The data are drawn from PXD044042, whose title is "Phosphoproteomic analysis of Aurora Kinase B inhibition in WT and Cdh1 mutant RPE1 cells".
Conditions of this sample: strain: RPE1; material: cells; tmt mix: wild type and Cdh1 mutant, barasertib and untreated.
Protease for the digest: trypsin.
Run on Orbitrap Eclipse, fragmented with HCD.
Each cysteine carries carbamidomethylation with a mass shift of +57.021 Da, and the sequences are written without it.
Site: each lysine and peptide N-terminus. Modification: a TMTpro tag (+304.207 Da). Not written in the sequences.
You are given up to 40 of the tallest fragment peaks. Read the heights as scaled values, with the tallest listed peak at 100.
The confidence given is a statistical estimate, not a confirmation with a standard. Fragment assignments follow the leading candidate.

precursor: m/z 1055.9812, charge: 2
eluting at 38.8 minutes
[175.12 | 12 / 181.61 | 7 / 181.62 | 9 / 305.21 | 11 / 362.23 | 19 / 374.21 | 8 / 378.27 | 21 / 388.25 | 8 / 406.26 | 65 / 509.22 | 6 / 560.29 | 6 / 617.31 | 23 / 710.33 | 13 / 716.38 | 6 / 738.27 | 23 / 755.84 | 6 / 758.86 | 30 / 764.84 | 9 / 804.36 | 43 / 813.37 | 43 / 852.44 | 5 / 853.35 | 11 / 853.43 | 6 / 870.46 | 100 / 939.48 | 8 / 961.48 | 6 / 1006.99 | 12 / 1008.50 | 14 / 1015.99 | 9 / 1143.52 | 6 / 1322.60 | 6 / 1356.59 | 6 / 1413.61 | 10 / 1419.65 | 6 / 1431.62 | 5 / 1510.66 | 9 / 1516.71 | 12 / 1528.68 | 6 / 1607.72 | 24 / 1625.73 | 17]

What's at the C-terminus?
Arginine, i.e. R.

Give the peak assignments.
- y1, 175.12
- y3, 374.21
- y4, 560.29
- y5, 617.31
- y6, 716.38
- y8, 870.46
- y15 2+, 853.35
- b1, 406.26
- y8-NH3, 853.43
- y9-H3PO4, 939.48
- y12-H3PO4, 1356.59
- y13-H3PO4, 1413.61
- y14-H3PO4, 1510.66
- y14-H3PO4 2+, 755.84
- y15-H3PO4, 1607.72
- y15-H3PO4 2+, 804.36
- b8-H3PO4, 1143.52
- a1, 378.27
- precursor-H3PO4 2+, 1006.99
- internal PPGPC, 509.22
- intact tag, 305.21

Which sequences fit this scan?
1. TPPGPCCS[+79.9663]PGVGWAQR - very strong

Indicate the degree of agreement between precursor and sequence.
The deviation from the calculated m/z of 1055.9798 is +1.3 ppm.

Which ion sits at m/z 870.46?
Identity of m/z 870.46: y8 - the last 8 residues (PGVGWAQR), charge 1+.

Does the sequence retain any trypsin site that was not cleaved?
None were missed.

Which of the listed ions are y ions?
y1, y3, y4, y5, y6, y8 and y15.